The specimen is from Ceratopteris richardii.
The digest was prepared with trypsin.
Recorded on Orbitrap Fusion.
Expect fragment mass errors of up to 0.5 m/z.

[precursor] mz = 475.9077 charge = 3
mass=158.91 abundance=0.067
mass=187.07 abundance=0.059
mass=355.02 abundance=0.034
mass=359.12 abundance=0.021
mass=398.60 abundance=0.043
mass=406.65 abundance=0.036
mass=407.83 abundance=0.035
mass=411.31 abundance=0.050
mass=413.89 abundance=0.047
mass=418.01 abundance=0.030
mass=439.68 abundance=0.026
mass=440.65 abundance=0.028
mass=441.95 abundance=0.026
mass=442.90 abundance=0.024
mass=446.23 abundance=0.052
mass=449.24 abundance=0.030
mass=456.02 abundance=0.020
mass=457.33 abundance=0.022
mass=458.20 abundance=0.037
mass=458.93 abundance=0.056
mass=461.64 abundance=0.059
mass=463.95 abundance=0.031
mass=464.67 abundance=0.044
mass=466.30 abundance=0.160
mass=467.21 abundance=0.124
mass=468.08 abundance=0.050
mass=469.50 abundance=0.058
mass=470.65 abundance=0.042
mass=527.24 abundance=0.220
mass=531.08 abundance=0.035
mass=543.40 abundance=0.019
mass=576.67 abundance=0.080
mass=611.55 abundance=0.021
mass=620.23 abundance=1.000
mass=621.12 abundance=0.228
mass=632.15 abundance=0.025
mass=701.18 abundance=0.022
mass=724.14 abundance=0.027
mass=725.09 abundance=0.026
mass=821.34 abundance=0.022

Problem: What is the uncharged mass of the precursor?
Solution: Neutral mass = 3 × (m/z − 1.00728) = 1424.701 Da.

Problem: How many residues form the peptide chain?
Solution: It has 15 residues.

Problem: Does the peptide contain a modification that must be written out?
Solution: Nope.

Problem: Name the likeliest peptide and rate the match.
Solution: SVSVIGAGDGHSPSR (firm, 99%)

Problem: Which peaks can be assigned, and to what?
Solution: y3 = 359.12 | y4 = 446.23 | y8^2 = 406.65 | y11^2 = 527.24 | y12^2 = 576.67 | y13^2 = 620.23 | b2 = 187.07 | b6 = 543.40

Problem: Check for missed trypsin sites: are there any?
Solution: The peptide contains none.